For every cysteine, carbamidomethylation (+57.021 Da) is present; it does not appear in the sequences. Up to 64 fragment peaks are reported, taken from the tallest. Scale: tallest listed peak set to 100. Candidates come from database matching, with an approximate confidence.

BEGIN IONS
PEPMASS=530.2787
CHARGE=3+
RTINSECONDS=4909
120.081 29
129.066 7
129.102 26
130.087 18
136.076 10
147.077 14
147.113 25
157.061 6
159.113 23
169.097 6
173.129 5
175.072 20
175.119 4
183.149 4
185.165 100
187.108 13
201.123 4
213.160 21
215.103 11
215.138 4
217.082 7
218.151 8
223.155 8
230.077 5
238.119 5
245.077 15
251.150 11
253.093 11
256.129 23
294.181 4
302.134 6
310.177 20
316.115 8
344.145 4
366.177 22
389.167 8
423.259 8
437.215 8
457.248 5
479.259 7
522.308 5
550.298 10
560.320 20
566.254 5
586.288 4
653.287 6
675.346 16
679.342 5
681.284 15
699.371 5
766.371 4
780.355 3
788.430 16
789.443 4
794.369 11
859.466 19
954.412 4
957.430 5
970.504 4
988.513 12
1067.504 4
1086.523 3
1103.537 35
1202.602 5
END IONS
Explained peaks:
1103.537 y9
129.102 y1-H2O
147.113 y1
366.177 LDH internal
560.320 y4
310.177 y2
859.466 y7
130.087 y1-NH3
675.346 y5
788.430 y6
147.077 y2-NH3++
988.513 y8
136.076 Y immonium
316.115 DEA internal
437.215 ALDH internal
423.259 y3
479.259 LDHI internal
970.504 y8-H2O
Possible identities:
- VVSSLDEALDHIYK	highly likely
PTMs: none
Elemental formula: C71H113N17O24
Precursor mass error: -0.1 ppm
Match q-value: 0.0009
Observed mass: 1587.814 Da
Stretches of unproven order: V1-L5

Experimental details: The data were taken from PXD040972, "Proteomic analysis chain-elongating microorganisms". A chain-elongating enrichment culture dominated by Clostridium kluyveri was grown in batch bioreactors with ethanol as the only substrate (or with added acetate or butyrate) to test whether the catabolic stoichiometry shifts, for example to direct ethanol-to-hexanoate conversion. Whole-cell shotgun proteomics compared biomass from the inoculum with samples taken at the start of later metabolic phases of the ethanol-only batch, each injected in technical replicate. Experimental condition: organism: Clostridium kluyveri-dominated enrichment culture; material: cell pellet; medium: mineral medium. The protease here was trypsin. Instrument: Q Exactive; fragmentation: HCD.